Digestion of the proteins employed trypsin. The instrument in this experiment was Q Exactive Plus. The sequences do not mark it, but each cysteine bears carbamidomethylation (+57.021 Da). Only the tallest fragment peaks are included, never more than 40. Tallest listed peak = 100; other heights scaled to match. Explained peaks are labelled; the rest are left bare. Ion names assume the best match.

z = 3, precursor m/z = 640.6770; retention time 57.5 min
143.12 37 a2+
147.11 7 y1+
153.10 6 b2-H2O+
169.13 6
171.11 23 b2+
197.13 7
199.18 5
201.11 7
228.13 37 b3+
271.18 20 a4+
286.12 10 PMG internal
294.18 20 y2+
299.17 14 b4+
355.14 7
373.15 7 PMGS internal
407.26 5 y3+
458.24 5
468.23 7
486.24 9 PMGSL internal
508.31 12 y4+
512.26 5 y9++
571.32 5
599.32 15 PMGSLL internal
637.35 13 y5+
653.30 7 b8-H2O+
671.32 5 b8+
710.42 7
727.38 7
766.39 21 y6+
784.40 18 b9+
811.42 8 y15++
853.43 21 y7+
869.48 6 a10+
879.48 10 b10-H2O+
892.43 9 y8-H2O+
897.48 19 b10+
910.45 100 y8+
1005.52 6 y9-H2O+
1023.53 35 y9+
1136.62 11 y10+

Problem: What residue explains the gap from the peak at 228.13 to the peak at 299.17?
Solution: gap=71.04; residue=alanine (A); residue mass=71.04

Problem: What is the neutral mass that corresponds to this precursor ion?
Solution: M = (m/z − 1.00728) × 3 = 1919.009 Da.

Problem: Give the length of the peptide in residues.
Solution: 19 residues long.

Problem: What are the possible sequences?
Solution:
- GLGAPMGSLLIGSEETIFK - secure

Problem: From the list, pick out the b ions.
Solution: b2, b3, b4, b8, b9 and b10.